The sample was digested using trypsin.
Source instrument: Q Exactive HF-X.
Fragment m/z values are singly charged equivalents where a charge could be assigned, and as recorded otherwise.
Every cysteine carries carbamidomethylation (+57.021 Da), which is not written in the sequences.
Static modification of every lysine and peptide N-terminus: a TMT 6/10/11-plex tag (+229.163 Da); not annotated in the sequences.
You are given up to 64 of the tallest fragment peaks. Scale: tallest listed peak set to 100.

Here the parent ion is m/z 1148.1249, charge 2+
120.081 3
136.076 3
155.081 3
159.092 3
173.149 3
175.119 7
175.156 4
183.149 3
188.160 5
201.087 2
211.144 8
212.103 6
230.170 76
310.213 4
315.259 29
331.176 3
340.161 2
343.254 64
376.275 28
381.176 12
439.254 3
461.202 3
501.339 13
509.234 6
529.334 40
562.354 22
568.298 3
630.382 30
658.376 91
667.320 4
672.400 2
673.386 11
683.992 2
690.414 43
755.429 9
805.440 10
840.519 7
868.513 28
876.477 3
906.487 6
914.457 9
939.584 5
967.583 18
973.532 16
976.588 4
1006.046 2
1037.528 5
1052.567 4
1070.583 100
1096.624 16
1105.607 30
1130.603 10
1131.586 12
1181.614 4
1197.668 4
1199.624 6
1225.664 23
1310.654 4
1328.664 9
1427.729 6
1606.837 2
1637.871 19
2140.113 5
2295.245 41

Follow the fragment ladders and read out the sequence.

The precursor appears at m/z 1148.1249 with charge 2+; its neutral mass is 2294.235 Da.

We read the y series from the C-terminus, starting from water plus a proton (19.018):
y1 376.275: +357.257 = K(+229.16)
y2 562.354: +186.079 = W
y3 690.414: +128.060 = Q
y4 805.440: +115.026 = D
y5 876.477: +71.037 = A
y6 973.532: +97.055 = P
y7 1070.583: +97.051 = P
y8 1199.624: +129.041 = E
y9 1328.664: +129.040 = E
y10 1427.729: +99.065 = V
y12 1637.871: +210.142 = perhaps L/I + P (order unknown)
Mass difference, last y ion to MH+: 657.37 = an unread stretch

b ladder as read from the N-terminus, with a proton (1.007) as the base:
b1 343.254: +342.247 = L/I with the terminal +229.16
b2 529.334: +186.080 = W
b3 658.376: +129.042 = E
b4 755.429: +97.053 = P
b5 868.513: +113.084 = L/I
b6 967.583: +99.070 = V
b7 1096.624: +129.041 = E
b8 1225.664: +129.040 = E

Record: peptide LWEPLVEEPPADQWK, matched; mass 2294.235 Da, calculated. Telling L from I takes more than these masses.

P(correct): 0.99
Marked peaks:
m/z 1070.583: y7
m/z 658.376: b3
m/z 230.170: tag ion
m/z 343.254: b1
m/z 690.414: y3
m/z 2295.245: p
m/z 529.334: b2
m/z 630.382: a3
m/z 315.259: a1
m/z 376.275: y1
m/z 868.513: b5
m/z 1225.664: b8
m/z 562.354: y2
m/z 1637.871: y12
m/z 967.583: b6
m/z 1096.624: b7
m/z 973.532: y6
m/z 501.339: a2
m/z 381.176: PPAD internal
m/z 673.386: y3-17
m/z 805.440: y4
m/z 1328.664: y9
m/z 755.429: b4
m/z 211.144: PL internal
m/z 840.519: a5
m/z 1199.624: y8
m/z 509.234: PPADQ internal
m/z 1427.729: y10
m/z 939.584: a6
m/z 1310.654: y9-18
m/z 1181.614: y8-18
m/z 1052.567: y7-18
m/z 1197.668: a8
m/z 310.213: PLV internal
m/z 439.254: EPLV internal
m/z 876.477: y5
m/z 183.149: PL-28 internal
m/z 159.092: immonium W
m/z 568.298: PLVEE internal
m/z 672.400: y3-18